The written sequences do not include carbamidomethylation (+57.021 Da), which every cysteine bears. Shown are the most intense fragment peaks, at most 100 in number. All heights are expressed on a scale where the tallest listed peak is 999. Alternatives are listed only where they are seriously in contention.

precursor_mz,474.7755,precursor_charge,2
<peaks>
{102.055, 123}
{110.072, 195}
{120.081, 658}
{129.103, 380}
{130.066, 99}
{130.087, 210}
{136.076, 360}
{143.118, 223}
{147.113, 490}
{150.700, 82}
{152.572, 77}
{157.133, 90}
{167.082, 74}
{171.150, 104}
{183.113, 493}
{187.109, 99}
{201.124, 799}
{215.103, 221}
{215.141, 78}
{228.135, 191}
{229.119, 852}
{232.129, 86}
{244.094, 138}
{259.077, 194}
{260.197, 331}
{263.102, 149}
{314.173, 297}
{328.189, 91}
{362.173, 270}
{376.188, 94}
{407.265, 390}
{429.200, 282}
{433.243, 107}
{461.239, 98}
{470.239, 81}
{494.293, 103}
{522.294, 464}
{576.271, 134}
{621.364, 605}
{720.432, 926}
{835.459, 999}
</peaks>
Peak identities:
  147.113 y1 +K
  260.197 y2 +L
  407.265 y3 +F
  522.294 y4 +D
  621.364 y5 +V
  720.432 y6 +V
  835.459 y7 +D
  229.119 b2 +LD
  328.189 b3 +V
  129.103 y1-H2O
  130.087 y1-NH3
  201.124 a2
  187.109 internal DV-CO
  215.103 internal DV
  263.102 internal DF
  314.173 internal DVV
  362.173 internal VDF
  376.188 internal DFL
  429.200 internal DVVD
  461.239 internal VVDF
  120.081 imm(F)
Best match: LDVVDFLK
Probability correct: 0.99
Molecular formula: C45H73N9O13 | Error: +3.9 ppm | Backbone bonds with an ion: 7 of 7 | Measured neutral mass: 947.536 Da | Residues the ladder does not order: none

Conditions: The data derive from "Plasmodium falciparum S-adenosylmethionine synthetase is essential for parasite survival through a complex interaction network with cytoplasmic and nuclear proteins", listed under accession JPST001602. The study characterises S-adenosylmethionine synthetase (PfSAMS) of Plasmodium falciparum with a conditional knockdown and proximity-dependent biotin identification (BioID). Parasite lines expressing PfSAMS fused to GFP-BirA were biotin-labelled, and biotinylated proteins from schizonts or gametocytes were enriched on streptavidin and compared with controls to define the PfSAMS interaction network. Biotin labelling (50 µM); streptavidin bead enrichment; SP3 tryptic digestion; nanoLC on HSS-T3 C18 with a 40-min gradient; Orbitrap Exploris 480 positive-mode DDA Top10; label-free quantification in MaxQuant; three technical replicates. The sample: organism: Plasmodium falciparum; strain: NF54; extract: streptavidin pull-down of biotinylated proteins; method: nanoLC-MS/MS Orbitrap Exploris 480 DDA positive mode. Proteins were digested with trypsin. For these spectra the fragmentation method was HCD.